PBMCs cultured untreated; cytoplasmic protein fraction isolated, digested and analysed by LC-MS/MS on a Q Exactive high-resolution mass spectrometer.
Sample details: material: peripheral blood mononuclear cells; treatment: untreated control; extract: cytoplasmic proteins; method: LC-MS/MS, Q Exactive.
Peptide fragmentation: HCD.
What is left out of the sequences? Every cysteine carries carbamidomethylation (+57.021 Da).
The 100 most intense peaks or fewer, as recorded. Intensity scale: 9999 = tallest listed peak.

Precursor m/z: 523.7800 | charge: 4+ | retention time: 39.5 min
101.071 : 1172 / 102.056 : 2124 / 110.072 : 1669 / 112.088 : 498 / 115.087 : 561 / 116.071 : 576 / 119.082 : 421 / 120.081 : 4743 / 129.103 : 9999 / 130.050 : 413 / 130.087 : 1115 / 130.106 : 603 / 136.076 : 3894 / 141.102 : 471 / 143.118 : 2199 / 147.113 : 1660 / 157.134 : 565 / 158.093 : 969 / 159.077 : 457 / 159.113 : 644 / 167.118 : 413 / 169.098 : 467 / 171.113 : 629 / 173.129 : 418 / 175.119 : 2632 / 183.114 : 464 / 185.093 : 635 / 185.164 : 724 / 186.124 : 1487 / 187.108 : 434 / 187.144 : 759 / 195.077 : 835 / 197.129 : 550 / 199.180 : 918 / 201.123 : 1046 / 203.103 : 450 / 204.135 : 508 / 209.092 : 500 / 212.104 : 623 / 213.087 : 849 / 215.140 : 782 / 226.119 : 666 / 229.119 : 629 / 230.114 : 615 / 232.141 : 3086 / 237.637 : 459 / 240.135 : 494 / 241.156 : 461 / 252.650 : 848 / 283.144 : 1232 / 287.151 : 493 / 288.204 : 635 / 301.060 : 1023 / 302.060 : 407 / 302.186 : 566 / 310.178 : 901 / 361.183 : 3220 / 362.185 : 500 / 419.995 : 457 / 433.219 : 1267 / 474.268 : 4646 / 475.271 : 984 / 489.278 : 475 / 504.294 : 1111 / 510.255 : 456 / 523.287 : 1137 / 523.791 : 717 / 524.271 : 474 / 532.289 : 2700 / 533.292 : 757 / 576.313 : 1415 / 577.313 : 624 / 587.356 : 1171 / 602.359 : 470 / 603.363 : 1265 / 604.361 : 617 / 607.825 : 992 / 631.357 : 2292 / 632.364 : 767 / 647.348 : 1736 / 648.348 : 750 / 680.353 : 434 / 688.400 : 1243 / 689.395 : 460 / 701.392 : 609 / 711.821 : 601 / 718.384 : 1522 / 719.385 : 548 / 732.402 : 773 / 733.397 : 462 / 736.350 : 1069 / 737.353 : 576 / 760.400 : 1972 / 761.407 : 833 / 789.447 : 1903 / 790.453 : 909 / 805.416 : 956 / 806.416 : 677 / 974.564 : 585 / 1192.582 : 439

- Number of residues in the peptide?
  It has 18 residues.

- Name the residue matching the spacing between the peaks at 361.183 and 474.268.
  It works out to 113.085, which fits leucine or isoleucine (L/I) (residue mass 113.084).

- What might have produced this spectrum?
  FREVVETQEGKTTIIEGR - 99%

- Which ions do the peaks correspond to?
  101.071 -> immonium Q, 102.056 -> immonium E, 112.088 -> immonium R-NH3, 120.081 -> immonium F, 158.093 -> y1-NH3, 175.119 -> y1, 232.141 -> y2, 237.637 -> y4^2, 287.151 -> b2-NH3, 361.183 -> y3, 362.185 -> y3+i, 433.219 -> b3, 474.268 -> y4, 475.271 -> y4+i, 504.294 -> a4, 532.289 -> b4, 533.292 -> b4+i, 587.356 -> y5, 603.363 -> a5, 604.361 -> a5+i, 607.825 -> y11-NH3^2, 631.357 -> b5, 632.364 -> b5+i, 688.400 -> y6, 732.402 -> a6, 760.400 -> b6, 761.407 -> b6+i, 789.447 -> y7, 790.453 -> y7+i, 974.564 -> y9

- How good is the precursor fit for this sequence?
  The calculated m/z equals 523.7813; accordingly, the error equals -2.5 ppm.

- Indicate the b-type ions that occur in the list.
  b3, b4, b5 and b6.